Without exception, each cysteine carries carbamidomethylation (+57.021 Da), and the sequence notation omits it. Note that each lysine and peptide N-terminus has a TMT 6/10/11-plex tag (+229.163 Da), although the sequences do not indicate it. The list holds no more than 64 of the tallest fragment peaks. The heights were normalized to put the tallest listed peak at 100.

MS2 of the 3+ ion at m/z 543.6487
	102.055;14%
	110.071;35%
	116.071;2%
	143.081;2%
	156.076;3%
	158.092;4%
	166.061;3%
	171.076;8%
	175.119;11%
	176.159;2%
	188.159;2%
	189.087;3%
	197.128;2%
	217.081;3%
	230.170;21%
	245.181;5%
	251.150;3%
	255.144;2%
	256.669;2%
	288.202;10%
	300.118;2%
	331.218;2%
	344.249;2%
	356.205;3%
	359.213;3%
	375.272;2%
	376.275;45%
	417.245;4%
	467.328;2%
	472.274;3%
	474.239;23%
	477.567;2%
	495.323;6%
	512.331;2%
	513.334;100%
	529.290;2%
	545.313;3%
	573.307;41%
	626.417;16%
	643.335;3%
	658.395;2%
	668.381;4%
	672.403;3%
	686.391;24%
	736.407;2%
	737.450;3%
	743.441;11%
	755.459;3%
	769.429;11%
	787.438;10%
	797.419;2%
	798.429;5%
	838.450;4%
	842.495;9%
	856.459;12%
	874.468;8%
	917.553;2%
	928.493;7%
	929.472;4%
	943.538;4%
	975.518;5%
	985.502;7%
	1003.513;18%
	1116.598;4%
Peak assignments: y1 +K at 376.275; y2 +H at 513.334; y3 +I at 626.417; y4 +E at 755.459; y5 +S at 842.495; y6 +T at 943.538; y6++ at 472.274; b1 +E at 359.213; b2 +D at 474.239; b3 +V at 573.307; b4 +I at 686.391; b5 +T at 787.438; b6 +S at 874.468; b7 +E at 1003.513; b8 +I at 1116.598; y2-H2O at 495.323; y4-H2O at 737.450; b4-H2O at 668.381; b5-H2O at 769.429; b6-H2O at 856.459; b7-H2O at 985.502; a1 at 331.218; a3 at 545.313; a4 at 658.395; a7 at 975.518; internal TS-H2O at 171.076; internal TS at 189.087; internal SE at 217.081; internal IH at 251.150; E immonium at 102.055; H immonium at 110.071; tag ion at 230.170
Proposed sequence: EDVITSEIHK (confidence 0.99)
PTMs: only the fixed ones | Chemical formula: C66[13C]8H123N15[15N]2O23 | Monoisotopic mass: 1627.9187 Da | Mass error: +3.4 ppm | Share of listed intensity explained: 80% | Bond coverage: 9 of 9 | Precursor neutral mass: 1627.924 Da

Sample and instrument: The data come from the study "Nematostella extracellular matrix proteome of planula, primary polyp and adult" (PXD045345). The sample comes from Nematostella vectensis. The sample: material: decellularized mesoglea (extracellular matrix). Digestion protease: trypsin. The data come from Q Exactive.